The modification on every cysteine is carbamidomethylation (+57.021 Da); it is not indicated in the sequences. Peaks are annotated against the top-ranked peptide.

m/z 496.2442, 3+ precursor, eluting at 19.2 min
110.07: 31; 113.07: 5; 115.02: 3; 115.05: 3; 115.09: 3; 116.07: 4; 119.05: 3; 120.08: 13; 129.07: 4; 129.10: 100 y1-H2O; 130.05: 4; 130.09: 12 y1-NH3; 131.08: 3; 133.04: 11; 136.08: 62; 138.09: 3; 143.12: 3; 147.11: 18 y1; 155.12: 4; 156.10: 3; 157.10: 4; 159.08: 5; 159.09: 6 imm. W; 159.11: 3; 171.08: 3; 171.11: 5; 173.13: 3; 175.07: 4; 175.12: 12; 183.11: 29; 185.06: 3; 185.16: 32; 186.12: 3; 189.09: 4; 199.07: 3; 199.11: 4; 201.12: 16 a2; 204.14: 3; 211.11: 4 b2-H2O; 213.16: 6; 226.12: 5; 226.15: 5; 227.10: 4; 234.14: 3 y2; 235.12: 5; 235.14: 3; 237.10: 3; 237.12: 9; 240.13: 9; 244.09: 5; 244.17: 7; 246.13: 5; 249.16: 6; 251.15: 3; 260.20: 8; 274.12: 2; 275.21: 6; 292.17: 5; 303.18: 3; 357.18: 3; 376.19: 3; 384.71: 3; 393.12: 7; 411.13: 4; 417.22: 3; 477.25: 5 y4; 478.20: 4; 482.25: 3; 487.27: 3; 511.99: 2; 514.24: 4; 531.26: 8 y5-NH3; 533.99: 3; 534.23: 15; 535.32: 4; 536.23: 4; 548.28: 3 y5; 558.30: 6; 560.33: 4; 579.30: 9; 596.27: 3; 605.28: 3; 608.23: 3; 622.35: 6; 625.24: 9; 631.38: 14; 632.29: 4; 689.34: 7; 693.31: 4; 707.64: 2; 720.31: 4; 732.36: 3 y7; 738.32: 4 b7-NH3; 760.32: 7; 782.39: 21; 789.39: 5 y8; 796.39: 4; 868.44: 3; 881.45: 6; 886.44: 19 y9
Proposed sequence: EVDEKPGPSAWGSK (probable)
PTMs: none; Calculated monoisotopic mass: 1485.7100 Da; Mass error: +0.5 ppm; Bond coverage: 7 of 13; Protein match: Actin-related protein 2/3 complex subunit (RRG08_016886, A0AAE0ZFI3); Precursor neutral mass: 1485.711 Da

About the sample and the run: Sample origin: Elysia crispata. Peptides were produced with trypsin as the protease. Instrument: Q Exactive, HCD.